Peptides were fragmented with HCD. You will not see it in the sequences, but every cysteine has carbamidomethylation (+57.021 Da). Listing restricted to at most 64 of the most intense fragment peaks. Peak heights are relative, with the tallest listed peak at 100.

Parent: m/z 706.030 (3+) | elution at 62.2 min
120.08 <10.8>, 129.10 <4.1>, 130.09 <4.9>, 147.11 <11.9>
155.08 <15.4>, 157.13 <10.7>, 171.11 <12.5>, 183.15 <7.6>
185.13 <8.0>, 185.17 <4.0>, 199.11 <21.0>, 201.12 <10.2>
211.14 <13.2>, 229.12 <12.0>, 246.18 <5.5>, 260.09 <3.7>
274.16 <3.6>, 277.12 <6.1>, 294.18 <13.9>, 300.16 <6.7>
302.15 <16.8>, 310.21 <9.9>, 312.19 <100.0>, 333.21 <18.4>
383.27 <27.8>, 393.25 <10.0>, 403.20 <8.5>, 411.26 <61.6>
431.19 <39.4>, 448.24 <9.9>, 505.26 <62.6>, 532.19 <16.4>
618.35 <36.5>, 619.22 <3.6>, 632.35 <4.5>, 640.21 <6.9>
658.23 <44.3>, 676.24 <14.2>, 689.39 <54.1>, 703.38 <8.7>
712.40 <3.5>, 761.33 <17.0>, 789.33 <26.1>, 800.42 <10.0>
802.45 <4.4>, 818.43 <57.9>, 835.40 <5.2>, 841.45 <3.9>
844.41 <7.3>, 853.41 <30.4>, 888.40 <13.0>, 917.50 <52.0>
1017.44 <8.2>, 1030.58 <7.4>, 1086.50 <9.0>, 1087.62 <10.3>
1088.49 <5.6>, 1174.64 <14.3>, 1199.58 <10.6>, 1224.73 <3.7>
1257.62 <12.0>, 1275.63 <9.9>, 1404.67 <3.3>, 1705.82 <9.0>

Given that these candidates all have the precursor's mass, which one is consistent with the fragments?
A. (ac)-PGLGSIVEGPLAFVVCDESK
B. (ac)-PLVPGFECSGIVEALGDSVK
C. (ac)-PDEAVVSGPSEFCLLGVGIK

It's B: (ac)-PLVPGFECSGIVEALGDSVK.

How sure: 99%
What each peak is: 505.26 y5 | 818.43 y8 | 689.39 y7 | 917.50 y9 | 431.19 int PGFE | 618.35 y6 | 333.21 y3 | 302.15 int PGF | 1174.64 y12 | 147.11 y1 | 120.08 immonium F | 1199.58 b11 | 800.42 y8-H2O | 448.24 y4 | 310.21 int LVP | 1086.50 b10 | 1030.58 y10 | 300.16 int VEA | 246.18 y2 | 130.09 y1-NH3 | 129.10 y1-H2O | 260.09 int GDS